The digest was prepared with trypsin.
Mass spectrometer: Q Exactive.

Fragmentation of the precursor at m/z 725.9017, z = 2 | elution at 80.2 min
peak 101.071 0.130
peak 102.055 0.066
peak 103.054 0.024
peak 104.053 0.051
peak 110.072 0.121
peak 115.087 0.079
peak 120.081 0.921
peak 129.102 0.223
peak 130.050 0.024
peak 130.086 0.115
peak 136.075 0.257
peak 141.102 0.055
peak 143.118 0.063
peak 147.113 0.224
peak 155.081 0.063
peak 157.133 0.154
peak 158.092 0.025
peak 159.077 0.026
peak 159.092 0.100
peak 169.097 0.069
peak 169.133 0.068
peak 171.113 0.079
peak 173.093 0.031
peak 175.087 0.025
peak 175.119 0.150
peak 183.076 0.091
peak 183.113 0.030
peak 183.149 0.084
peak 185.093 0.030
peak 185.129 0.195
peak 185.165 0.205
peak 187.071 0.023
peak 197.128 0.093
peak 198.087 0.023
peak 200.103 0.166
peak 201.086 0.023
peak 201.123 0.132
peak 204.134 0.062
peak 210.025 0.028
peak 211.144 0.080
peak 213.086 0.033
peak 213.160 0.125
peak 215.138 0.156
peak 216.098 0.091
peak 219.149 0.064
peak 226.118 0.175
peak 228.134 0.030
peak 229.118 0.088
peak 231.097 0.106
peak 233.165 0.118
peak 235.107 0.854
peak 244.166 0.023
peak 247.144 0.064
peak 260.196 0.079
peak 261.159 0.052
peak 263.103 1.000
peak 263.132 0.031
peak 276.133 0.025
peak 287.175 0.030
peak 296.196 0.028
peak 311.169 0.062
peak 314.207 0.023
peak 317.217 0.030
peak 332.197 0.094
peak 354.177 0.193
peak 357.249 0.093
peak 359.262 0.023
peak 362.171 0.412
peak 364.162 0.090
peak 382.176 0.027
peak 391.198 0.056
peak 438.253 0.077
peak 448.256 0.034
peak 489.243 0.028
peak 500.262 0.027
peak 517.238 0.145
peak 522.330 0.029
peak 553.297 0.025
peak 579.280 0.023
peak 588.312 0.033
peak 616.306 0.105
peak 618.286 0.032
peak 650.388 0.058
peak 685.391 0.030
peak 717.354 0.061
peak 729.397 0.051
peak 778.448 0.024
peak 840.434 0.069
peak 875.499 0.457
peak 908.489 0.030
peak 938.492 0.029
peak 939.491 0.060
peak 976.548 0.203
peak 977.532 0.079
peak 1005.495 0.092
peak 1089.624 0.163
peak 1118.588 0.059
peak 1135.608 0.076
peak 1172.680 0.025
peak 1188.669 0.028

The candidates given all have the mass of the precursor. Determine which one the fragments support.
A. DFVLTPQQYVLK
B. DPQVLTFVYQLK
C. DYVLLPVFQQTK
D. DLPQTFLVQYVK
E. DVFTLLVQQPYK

Option: A; peptide: DFVLTPQQYVLK. Matched b and y fragment ions: 12 for A, 5 for B, 1 for C, 2 for D and 5 for E.

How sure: 99%
Peak labels:
101.07	immonium Q
120.08	immonium F
129.10	y1-H2O+
130.09	y1-NH3+
136.08	immonium Y
147.11	y1+
185.17	internal-VL-CO
197.13	internal-LT-H2O
213.16	internal-VL
215.14	internal-LT
219.15	internal-FV-CO
226.12	internal-PQ
235.11	a2+
247.14	internal-FV
260.20	y2+
263.10	b2+
296.20	internal-VLT-H2O
314.21	internal-VLT
354.18	internal-PQQ
359.26	y3+
362.17	b3+
391.20	internal-QYV
438.25	y7++
517.24	internal-PQQY
522.33	y4+
616.31	internal-PQQYV
650.39	y5+
729.40	internal-PQQYVL
778.45	y6+
875.50	y7+
976.55	y8+
1089.62	y9+